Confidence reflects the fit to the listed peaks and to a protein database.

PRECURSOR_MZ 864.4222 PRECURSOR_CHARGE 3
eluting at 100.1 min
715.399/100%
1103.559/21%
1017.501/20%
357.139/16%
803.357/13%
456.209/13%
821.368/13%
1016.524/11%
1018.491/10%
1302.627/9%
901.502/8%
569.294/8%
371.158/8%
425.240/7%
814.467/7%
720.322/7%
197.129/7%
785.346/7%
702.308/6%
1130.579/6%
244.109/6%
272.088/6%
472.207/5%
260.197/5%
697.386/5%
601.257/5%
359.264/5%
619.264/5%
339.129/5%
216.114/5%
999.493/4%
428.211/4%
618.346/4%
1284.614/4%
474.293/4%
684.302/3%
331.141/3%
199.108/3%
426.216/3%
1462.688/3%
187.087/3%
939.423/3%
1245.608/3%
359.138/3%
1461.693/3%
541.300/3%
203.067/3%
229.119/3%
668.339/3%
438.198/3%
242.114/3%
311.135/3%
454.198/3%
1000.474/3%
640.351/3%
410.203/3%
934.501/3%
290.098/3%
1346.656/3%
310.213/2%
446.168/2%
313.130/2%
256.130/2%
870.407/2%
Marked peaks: 260.197 (y2), 359.264 (y3), 474.293 (y4), 618.346 (y6), 715.399 (y7), 814.467 (y8), 901.502 (y9), 1016.524 (y10), 1103.559 (y11), 1346.656 (y13), 1461.693 (y14), 199.108 (b2), 472.207 (b5), 619.264 (b6), 720.322 (b7), 821.368 (b8), 1017.501 (b10), 1130.579 (b11), 1245.608 (b12), 1302.627 (b13), 697.386 (y7-H2O), 454.198 (b5-H2O), 601.257 (b6-H2O), 702.308 (b7-H2O), 803.357 (b8-H2O), 999.493 (b10-H2O), 1284.614 (b13-H2O), 197.129 (internal PV), 203.067 (internal SD), 216.114 (internal GW-CO), 229.119 (internal ID), 242.114 (internal PGS), 244.109 (internal GW), 256.130 (internal PAS), 272.088 (internal SDS-H2O), 290.098 (internal SDS), 310.213 (internal PVI), 313.130 (internal GWS-H2O), 331.141 (internal GWS), 357.139 (internal PGSD), 359.138 (internal DGW), 371.158 (internal PASD), 425.240 (internal PVID), 446.168 (internal DGWS), 456.209 (internal PGSDV), 569.294 (internal PGSDVL), 668.339 (internal PVIDGW), 1462.688 (y14+i)
Assignment: TPASDFTTPVIDGWSDSVPGSDVLK
Assignment confidence: 99%
PTMs: none
Molecular formula: C115H175N27O41
Monoisotopic mass: 2590.2439 Da
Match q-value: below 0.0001
From protein: ABC transporter substrate-binding protein (MLI01_17770, A0A4Y4B843)
Position in protein: 337-361
Stretches of unproven order: T1-P2, A3-D5, P9-V10, G20-S21, L24-K25

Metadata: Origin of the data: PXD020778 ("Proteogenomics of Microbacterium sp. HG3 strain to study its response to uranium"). The biological source of the sample is Microbacterium sp. Recorded for this sample: strain: HG3. Enzyme used for proteolysis: trypsin. The instrument was Q Exactive HF.